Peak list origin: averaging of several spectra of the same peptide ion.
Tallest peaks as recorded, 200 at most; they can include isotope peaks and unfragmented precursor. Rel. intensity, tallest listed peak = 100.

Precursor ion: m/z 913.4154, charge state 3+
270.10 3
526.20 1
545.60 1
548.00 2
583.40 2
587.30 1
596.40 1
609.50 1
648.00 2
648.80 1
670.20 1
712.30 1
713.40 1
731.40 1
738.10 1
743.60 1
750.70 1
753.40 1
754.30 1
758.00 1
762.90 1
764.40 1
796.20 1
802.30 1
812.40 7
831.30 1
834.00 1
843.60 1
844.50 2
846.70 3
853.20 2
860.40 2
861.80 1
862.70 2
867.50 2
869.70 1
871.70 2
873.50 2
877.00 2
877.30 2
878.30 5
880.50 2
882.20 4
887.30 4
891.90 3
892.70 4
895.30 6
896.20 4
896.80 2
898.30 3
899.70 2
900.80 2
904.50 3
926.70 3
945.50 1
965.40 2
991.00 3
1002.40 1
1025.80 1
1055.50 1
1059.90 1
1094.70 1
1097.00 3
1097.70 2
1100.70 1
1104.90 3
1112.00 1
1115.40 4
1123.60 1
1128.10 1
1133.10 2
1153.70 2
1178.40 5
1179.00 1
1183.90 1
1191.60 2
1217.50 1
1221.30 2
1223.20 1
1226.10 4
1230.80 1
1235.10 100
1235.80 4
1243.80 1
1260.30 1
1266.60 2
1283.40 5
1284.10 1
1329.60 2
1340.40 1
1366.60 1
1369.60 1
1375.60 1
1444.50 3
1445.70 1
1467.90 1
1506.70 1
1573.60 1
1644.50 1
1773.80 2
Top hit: APHSNEVTEEAEDDVEVEEVFLPPG
Confidence: secure
Share of listed intensity explained: 54% | Protein match: Probable acetolactate synthase small subunit (SPBC14C8.04, O60086)
Peak identities: y3 at 270.10; y8 at 887.30; y10 at 1115.40; y13 at 1444.50; b15^2+ at 812.40; b16^2+ at 877.00; b17^2+ at 926.70; b18^2+ at 991.00; b20^2+ at 1104.90; b21^2+ at 1178.40; b22^2+ at 1235.10; b23^2+ at 1283.40; y16-18^2+ at 878.30; b22-18^2+ at 1226.10; y13 M+1 at 1445.70

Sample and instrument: This sample is of Schizosaccharomyces pombe origin. Fragmentation type: CID. The fragment scans are low resolution (about ±0.5 m/z).